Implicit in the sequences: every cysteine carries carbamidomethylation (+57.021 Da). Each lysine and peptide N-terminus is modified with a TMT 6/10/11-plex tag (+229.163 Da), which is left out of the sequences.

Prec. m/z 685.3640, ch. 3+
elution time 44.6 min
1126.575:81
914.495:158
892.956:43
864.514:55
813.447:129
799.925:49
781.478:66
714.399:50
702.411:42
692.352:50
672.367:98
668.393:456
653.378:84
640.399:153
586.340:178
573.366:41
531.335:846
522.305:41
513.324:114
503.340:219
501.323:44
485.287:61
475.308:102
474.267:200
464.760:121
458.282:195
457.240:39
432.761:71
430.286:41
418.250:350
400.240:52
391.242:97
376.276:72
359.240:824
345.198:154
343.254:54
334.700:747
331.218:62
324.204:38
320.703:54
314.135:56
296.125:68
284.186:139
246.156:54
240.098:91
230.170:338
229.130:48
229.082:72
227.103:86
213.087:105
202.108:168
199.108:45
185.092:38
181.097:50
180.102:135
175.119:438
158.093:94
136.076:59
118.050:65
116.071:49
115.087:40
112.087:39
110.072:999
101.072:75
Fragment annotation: y1 at 175.119; y2 at 246.156; y3 at 359.240; y4 at 474.267; y7 at 813.447; y8 at 914.495; y10 at 1126.575; b1 at 331.218; b2 at 418.250; b3 at 531.335; b4 at 668.393; b4 2+ at 334.700; b5 at 781.478; b5 2+ at 391.242; b6 2+ at 464.760; y1-NH3 at 158.093; y2-NH3 at 229.130; y4-NH3 at 457.240; b2-H2O at 400.240; b3-H2O at 513.324; b6-CH4SO at 864.514; a3 at 503.340; a4 at 640.399; int(TP-H2O) at 181.097; int(PD-CO) at 185.092; int(TP) at 199.108; int(PD) at 213.087; int(PE) at 227.103; int(PDT-H2O) at 296.125; int(PDT) at 314.135; H immonium at 110.072; R-NH3 immonium at 112.087; whole tag at 230.170
Call: TSIHIM(+15.99)PDTPEIN(+0.98)LAR
Match confidence: very high, 99%
Molecular formula: C86[13C]4H149N22[15N]O29S
Theoretical neutral mass: 2053.0717 Da
Precursor error: -0.7 ppm
Explained intensity: 75%
Backbone bonds with an ion: 12 of 15
From protein: Nebulin (Neb, A0A571BF58)
Organism: Mus musculus
Neutral mass: 2053.070 Da

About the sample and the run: This sample is of Mus musculus origin. Experimental condition: strain: C57BL/6 background; material: tibialis anterior muscle; health: mixed: healthy and Duchenne muscular dystrophy models; time: 16 weeks of age; multiplexed genotypes: wild type, mdx, mdx52 (3 mice each); fraction: IEF fraction 47. Enzymatic digestion was performed using trypsin. Acquired on Q Exactive with HCD.